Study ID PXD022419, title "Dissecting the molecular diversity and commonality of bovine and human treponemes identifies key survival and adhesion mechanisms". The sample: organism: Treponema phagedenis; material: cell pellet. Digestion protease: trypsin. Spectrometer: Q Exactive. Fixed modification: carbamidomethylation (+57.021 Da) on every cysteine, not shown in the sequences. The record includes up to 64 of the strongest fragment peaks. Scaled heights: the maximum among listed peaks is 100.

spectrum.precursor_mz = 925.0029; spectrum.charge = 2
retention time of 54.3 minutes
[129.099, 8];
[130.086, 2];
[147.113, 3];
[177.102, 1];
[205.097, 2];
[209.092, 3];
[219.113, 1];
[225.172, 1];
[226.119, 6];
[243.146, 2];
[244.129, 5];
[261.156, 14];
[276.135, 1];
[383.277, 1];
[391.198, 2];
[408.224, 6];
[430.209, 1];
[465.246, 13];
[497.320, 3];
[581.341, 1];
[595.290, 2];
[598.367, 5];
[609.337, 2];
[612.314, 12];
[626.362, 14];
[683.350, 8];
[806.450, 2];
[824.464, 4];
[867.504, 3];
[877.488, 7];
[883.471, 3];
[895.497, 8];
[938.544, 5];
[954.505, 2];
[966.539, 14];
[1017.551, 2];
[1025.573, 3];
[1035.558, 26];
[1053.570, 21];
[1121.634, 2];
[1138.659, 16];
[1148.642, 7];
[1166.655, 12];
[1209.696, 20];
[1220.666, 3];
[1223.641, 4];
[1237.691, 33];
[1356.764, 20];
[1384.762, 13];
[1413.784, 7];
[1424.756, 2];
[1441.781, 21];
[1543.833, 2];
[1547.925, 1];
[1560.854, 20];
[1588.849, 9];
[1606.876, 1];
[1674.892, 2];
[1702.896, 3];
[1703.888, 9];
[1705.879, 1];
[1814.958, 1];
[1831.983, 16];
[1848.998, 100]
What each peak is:
y1-NH3 130.09
y1 147.11
internal FG-CO 177.10
internal FG 205.10
internal AF 219.11
y2-H2O 243.15
y2-NH3 244.13
y2 261.16
internal AFG 276.14
b3 383.28
y3-NH3 391.20
y3 408.22
y4 465.25
b4 497.32
y5-NH3 595.29
a5 598.37
b5-NH3 609.34
y5 612.31
b5 626.36
y6 683.35
b7-H2O 806.45
b7 824.46
a8 867.50
b8-H2O 877.49
y8 883.47
b8 895.50
a9 938.54
y9 954.51
b9 966.54
a10 1025.57
b10-H2O 1035.56
b10 1053.57
a11 1138.66
b11-H2O 1148.64
b11 1166.66
a12 1209.70
b12-NH3 1220.67
y12 1223.64
b12 1237.69
a13 1356.76
b13 1384.76
a14 1413.78
b14-NH3 1424.76
b14 1441.78
a15 1560.85
b15 1588.85
y16-H2O 1674.89
b16 1702.90
parent 1849.00
ID: RIINEPTAASLAFGFNK
P(correct): 99%
Alternative assignments: none in contention
Error: +1.0 ppm
Explained intensity: 90%
Backbone bonds with an ion: 13 of 16
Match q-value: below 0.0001
Neutral mass: 1847.991 Da
Stretches of unproven order: R1-I3, P6-T7